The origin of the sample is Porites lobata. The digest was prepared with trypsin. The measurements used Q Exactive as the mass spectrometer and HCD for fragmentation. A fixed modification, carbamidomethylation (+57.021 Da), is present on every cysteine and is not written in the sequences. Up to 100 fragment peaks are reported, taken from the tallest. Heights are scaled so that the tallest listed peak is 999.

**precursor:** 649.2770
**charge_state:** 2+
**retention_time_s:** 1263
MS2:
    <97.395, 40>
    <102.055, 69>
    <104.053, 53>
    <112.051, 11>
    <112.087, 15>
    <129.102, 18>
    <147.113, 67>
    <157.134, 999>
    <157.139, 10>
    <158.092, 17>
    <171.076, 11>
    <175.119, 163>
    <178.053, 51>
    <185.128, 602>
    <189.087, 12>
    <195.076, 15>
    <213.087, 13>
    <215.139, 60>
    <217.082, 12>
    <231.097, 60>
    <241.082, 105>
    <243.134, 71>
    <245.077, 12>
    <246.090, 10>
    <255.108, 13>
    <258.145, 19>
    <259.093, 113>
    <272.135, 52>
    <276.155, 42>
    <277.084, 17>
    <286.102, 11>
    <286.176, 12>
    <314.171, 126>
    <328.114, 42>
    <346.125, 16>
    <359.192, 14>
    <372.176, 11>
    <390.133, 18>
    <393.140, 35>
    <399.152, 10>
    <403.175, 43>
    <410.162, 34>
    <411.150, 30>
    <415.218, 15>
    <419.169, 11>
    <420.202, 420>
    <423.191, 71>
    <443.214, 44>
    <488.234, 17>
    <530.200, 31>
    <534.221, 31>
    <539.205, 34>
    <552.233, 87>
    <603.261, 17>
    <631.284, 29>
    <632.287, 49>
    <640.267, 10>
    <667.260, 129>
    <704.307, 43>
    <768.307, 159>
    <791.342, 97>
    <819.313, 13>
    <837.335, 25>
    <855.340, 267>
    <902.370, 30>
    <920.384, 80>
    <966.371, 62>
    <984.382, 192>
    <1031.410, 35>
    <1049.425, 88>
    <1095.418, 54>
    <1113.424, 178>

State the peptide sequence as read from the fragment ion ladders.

The uncharged mass of the precursor at m/z 649.2770 (2+) is 1296.539 Da.

y-ion ladder, read starting at the C-terminus, from H2O plus a proton (19.018):
y1 147.113: +128.095 = K
y2 276.155: +129.042 = E
y3 423.191: +147.036 = M(+15.99)
y4 552.233: +129.042 = E
y5 667.260: +115.027 = D
y6 768.307: +101.047 = T
y7 855.340: +87.033 = S
y8 984.382: +129.042 = E
y9 1113.424: +129.042 = E
Step from the final y ion to the whole peptide (MH+): 184.12 = maybe A + L/I; order not shown

b series, reading in from the N-terminus, initial value a proton (1.007):
b2 185.128: +184.121 = maybe A + L/I; order not shown
b3 314.171: +129.043 = E
b4 443.214: +129.043 = E

Combined: [gap 184.121]EESTDEM[+15.9949]EK. These steps give only the mass of each gap.

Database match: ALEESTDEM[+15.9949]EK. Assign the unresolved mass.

AL weighs 184.121, for the gap of 184.121.
Total: 1296.539 Da calculated, 1296.539 Da from the precursor.

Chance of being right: 99%
Fragment matches:
102.055,E immonium
104.053,M immonium
129.102,y1-H2O
147.113,y1
157.134,a2
171.076,int(ST-H2O)
185.128,b2
189.087,int(ST)
215.139,int(LE-CO)
217.082,int(ES)
231.097,int(EE-CO)
241.082,int(EE-H2O)
243.134,int(LE)
245.077,int(DE)
258.145,y2-H2O
259.093,int(EE)
276.155,y2
277.084,int(EM[+15.9949])
286.176,a3
314.171,b3
328.114,int(EES-H2O)
346.125,int(EES)
359.192,y3-CH4SO
372.176,int(LEE)
415.218,a4
419.169,y7-H2O++
423.191,y3
443.214,b4
488.234,y4-CH4SO
534.221,y4-H2O
552.233,y4
603.261,y5-CH4SO
640.267,parent-H2O++
667.260,y5
704.307,y6-CH4SO
768.307,y6
791.342,y7-CH4SO
837.335,y7-H2O
855.340,y7
920.384,y8-CH4SO
966.371,y8-H2O
984.382,y8
1049.425,y9-CH4SO
1095.418,y9-H2O
1113.424,y9